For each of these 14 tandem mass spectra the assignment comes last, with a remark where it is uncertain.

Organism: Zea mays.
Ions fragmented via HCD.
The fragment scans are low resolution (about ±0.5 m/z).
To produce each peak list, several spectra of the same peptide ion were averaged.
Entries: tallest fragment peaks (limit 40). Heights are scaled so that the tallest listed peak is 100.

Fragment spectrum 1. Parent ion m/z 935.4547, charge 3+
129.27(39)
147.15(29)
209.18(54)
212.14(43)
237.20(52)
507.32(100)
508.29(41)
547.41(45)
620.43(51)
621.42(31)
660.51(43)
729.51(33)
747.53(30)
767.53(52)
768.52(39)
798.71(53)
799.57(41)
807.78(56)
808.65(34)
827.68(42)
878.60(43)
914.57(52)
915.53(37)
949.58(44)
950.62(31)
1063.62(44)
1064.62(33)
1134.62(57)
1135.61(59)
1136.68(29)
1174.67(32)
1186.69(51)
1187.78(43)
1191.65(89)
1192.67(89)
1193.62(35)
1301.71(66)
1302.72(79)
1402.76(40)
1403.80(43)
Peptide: HVGPGVLSMANAGPNTN(deam)GSQFFIC(cam)TVK
Confidence: fairly high
Alternative assignments: HVGPGVLSMANAGPNTNGSQ(deam)FFIC(cam)TVK (very low)
Peak identities for the first candidate:
ion	m/z
y(1)-H2O	129.27
y(1)	147.15
a(2)	209.18
b(2)	237.20
y(4)	507.32
y(4) iso1	508.29
b(6)	547.41
y(5)	620.43
b(7)	660.51
b(8)-H2O	729.51
b(8)	747.53
y(6)	767.53
y(14)^2	807.78
b(9)	878.60
y(7)	914.57
y(7) iso1	915.53
b(10)	949.58
b(10) iso1	950.62
b(11)	1063.62
b(11) iso1	1064.62
b(12)	1134.62
y(10)	1186.69
y(10) iso1	1187.78
b(13)	1191.65
y(11)	1301.71
y(12) or b(15)	1402.76

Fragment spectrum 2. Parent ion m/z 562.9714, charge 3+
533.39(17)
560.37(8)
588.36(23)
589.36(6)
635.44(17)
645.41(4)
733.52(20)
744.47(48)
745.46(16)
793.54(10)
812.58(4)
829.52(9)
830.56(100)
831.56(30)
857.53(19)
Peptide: HM(ox)FGVVGIPVTSLASR
Confidence: fairly high
Peak identities:
ion	m/z
y(5)	533.39
a(5)	560.37
b(5)	588.36
b(5) iso1	589.36
y(7)	733.52
b(7)	744.47
b(7) iso1	745.46
y(8)-H2O	812.58
y(8)	830.56
y(8) iso1	831.56
b(8)	857.53

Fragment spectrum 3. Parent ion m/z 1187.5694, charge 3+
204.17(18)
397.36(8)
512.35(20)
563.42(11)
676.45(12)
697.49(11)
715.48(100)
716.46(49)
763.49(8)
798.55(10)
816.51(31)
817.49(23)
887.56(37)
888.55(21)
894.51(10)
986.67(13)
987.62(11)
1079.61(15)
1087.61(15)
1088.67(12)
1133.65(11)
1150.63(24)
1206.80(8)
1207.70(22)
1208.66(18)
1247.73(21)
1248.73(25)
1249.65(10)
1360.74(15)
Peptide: HTAPGVLSMANAGPNTN(deam)GSQFFIC(cam)TVATPWLDGK
Confidence: medium
Alternative assignments: HTAPGVLSMANAGPNTNGSQ(deam)FFIC(cam)TVATPWLDGK (very low); HTAPGVLSMANAGPN(deam)TNGSQFFIC(cam)TVATPWLDGK (very low)
Peak identities for the first candidate:
ion	m/z
y(2)	204.17
b(6)	563.42
b(7)	676.45
y(6)-H2O	697.49
y(6)	715.48
y(6) iso1	716.46
b(8)	763.49
y(7)-H2O	798.55
y(7)	816.51
y(8)	887.56
y(8) iso1	888.55
b(9)	894.51
y(9)	986.67
y(9) iso1	987.62
b(11)	1079.61
y(10)	1087.61
y(10) iso1	1088.67
b(12)-NH3	1133.65
b(12)	1150.63
b(13)	1207.70
b(13) iso1	1208.66
y(11)	1247.73
y(12)	1360.74

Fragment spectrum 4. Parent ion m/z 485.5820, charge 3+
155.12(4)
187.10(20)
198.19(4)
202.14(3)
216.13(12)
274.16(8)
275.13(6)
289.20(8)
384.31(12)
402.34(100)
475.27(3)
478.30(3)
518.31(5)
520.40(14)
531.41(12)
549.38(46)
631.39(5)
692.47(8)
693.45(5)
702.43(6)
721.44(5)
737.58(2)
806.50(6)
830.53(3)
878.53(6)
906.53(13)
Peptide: KYDLEAWFPASK
Confidence: fairly high
Peak identities:
ion	m/z
y(2)-H2O	216.13
b(2)-H2O	274.16
y(4)-H2O	384.31
y(4)	402.34
b(8)-H2O^2	518.31
b(4)	520.40
y(5)-H2O	531.41
y(5)	549.38
b(5)-H2O	631.39
b(6)-H2O	702.43
y(7)	806.50
b(7)	906.53

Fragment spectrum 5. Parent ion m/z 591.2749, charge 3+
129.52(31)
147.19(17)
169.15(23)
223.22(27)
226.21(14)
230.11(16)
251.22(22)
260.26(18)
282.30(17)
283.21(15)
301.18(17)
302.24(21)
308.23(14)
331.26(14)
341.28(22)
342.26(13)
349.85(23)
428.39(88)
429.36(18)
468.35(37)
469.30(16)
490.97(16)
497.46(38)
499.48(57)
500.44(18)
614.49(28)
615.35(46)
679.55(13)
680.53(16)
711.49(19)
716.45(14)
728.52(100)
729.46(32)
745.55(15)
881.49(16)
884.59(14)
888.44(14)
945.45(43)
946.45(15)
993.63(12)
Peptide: HIC(cam)GM(ox)TGDGVNDAPALK
Confidence: high
Peak identities:
ion	m/z
y(1)	147.19
a(2)	223.22
b(2)	251.22
y(2)	260.26
y(3)	331.26
y(4)	428.39
y(4) iso1	429.36
b(4)	468.35
y(5)	499.48
y(6)	614.49
b(5)	615.35
y(7)-NH3	711.49
b(6)	716.45
y(7)	728.52
y(7) iso1	729.46
y(9)	884.59
b(8)	888.44
b(9)	945.45
b(9) iso1	946.45

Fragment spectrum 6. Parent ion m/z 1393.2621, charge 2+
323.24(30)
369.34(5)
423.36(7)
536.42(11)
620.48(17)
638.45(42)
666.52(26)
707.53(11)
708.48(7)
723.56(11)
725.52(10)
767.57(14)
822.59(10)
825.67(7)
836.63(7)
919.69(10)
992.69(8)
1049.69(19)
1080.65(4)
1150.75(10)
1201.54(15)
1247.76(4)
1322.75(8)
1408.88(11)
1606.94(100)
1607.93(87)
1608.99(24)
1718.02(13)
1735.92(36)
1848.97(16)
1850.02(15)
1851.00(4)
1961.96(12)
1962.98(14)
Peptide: GLITPGVSVLIEPTSGNTGIGLAFMAAAK
Confidence: fairly high
Peak identities:
ion	m/z
b(7)-H2O	620.48
y(6) or b(7)	638.45
b(8)-H2O	707.53
b(8)	725.52
y(8)	822.59
b(10)-H2O	919.69
y(10)	992.69
y(11)	1049.69
y(12)	1150.75
y(25)^2	1201.54
y(13)-NH3	1247.76
y(15)	1408.88
y(17)	1606.94
y(17) iso1	1607.93
y(18)-H2O	1718.02
y(18)	1735.92
y(19)	1848.97
y(19) iso1	1850.02
y(20)	1961.96
y(20) iso1	1962.98

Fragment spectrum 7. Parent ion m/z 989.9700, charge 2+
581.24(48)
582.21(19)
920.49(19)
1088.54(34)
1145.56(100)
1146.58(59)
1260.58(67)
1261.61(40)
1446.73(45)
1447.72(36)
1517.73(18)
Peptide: GQM(ox)EAWDGPALLLFSDGR
Confidence: fairly high
Peak identities:
ion	m/z
y(5)	581.24
y(5) iso1	582.21
y(8)	920.49
y(10)	1088.54
y(11)	1145.56
y(11) iso1	1146.58
y(12)	1260.58
y(12) iso1	1261.61
y(13)	1446.73
y(13) iso1	1447.72
y(14)	1517.73

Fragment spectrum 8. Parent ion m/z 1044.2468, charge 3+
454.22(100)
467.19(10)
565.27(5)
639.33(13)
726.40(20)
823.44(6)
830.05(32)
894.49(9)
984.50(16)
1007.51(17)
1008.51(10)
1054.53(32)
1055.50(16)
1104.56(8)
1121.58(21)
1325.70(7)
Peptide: ISLGPVQQALNPLQQAFASIAGSISGQPPLK
Confidence: fairly high
Peak identities:
ion	m/z
y(4)	454.22
y(5)-NH3	565.27
y(6)	639.33
y(7)	726.40
b(8)	823.44
b(16)^2	830.05
b(9)	894.49
b(10)	1007.51
b(10) iso1	1008.51
y(11)	1054.53
y(11) iso1	1055.50
b(11)-NH3	1104.56
b(11)	1121.58
y(14)	1325.70

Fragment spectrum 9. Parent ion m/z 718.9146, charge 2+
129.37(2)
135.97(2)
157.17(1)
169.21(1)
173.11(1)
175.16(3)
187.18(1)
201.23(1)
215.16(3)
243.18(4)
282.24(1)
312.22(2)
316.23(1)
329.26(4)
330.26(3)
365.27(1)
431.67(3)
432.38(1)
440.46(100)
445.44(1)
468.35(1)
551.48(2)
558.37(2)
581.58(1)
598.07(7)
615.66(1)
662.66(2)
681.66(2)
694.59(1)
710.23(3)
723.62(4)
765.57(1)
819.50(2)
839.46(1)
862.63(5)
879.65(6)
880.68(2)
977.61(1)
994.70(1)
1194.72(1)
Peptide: IESLDPALLRPGR
Confidence: high
Peak identities:
ion	m/z
y(1)	175.16
b(2)	243.18
y(3)	329.26
b(3)	330.26
y(8)^2	440.46
y(11)^2	598.07
y(8)-NH3	862.63
y(8)	879.65
y(8) iso1	880.68

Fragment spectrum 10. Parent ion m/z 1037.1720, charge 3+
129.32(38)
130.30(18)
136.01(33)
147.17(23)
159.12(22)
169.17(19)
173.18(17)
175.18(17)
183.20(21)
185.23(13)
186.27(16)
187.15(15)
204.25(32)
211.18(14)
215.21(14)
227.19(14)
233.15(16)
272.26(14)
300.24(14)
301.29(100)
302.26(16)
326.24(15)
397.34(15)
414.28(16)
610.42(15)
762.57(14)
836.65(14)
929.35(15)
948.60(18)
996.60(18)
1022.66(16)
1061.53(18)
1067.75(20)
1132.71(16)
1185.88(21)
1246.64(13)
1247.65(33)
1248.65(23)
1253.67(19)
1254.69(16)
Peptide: GPLEN(deam)LADHLADPVNNNAWAYATNFVPGK
Confidence: low
Alternative assignments: GPLEN(deam)LADHIADPVNNNAWAYATNFVPGK (low)
Peak identities for the first candidate:
ion	m/z
y(1)-H2O	129.32
imm. Y	136.01
y(1)	147.17
imm. W	159.12
y(2)-H2O	186.27
y(2)	204.25
y(3)	301.29
b(4)	397.34
y(7)	762.57
b(16)^2	836.65
b(18)^2	929.35
b(9)	948.60
y(9)	996.60
b(10)	1061.53
y(10)	1067.75
b(11)	1132.71
b(12)	1247.65
b(12) iso1	1248.65
y(11)	1253.67
y(11) iso1	1254.69

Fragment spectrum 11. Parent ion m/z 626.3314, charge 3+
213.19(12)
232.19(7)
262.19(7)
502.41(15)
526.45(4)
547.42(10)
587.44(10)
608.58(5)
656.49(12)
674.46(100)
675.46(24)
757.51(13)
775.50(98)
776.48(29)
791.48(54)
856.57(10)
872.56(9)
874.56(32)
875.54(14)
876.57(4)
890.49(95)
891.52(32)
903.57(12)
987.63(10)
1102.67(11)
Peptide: KMETSDVVLVTGATGGVGR
Confidence: fairly high
Peak identities:
ion	m/z
b(9)^2	502.41
y(8)-H2O	656.49
y(8)	674.46
y(8) iso1	675.46
y(9)-H2O	757.51
y(9)	775.50
y(9) iso1	776.48
b(7)	791.48
y(10)-H2O	856.57
b(8)-H2O	872.56
y(10)	874.56
y(10) iso1	875.54
b(8)	890.49
b(8) iso1	891.52
y(11)	987.63
b(10)	1102.67

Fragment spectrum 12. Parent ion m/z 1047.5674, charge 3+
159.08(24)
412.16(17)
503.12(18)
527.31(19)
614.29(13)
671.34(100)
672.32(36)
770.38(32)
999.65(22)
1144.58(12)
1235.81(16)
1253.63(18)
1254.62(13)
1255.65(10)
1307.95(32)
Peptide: GKEVLSGVVFQPFEEIKGELALVPQSPDK
Confidence: fairly high
Peak identities:
ion	m/z
b(5)	527.31
b(6)	614.29
y(6) or b(7)	671.34
y(7) or b(8)	770.38
b(11)	1144.58
y(22)^2 or b(23)^2	1235.81
y(12)	1253.63
y(12) iso1	1254.62
y(24)^2	1307.95

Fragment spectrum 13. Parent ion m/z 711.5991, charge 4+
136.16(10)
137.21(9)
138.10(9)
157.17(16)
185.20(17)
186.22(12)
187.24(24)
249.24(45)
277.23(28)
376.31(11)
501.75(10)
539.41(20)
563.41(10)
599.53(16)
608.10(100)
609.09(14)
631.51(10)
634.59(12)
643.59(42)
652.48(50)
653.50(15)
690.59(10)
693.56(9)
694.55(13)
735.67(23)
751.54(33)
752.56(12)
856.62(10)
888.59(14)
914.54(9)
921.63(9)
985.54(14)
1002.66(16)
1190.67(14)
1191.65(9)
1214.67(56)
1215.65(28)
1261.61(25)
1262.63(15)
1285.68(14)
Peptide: FEEAVQHFSDAIALAPDNHVLYSNR
Confidence: high
Peak identities:
ion	m/z
imm. Y	136.16
y(1)-H2O	157.17
a(2)	249.24
b(2)	277.23
y(3)	376.31
y(4)	539.41
y(10)^2	608.10
b(11)^2	631.51
y(11)^2	643.59
y(5)	652.48
y(5) iso1	653.50
y(13)^2	735.67
y(6)	751.54
y(6) iso1	752.56
y(23)^3	856.62
y(7)	888.59
b(17)^2	921.63
y(8)-NH3	985.54
y(8)	1002.66
b(10)	1190.67
b(10) iso1	1191.65
y(10)	1214.67
y(10) iso1	1215.65
b(11)	1261.61
b(11) iso1	1262.63
y(11)	1285.68

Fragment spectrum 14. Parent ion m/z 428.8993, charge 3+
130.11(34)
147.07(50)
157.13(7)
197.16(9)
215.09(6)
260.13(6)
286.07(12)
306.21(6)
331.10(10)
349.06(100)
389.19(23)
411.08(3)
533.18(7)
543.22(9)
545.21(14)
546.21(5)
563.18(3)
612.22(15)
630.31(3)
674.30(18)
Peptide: KFLDGIYVSDK
Confidence: fairly high
Peak identities:
ion	m/z
y(1)	147.07
y(5)^2	306.21
y(3)-H2O	331.10
y(3)	349.06
b(3)	389.19
b(5)-H2O	543.22
b(6)	674.30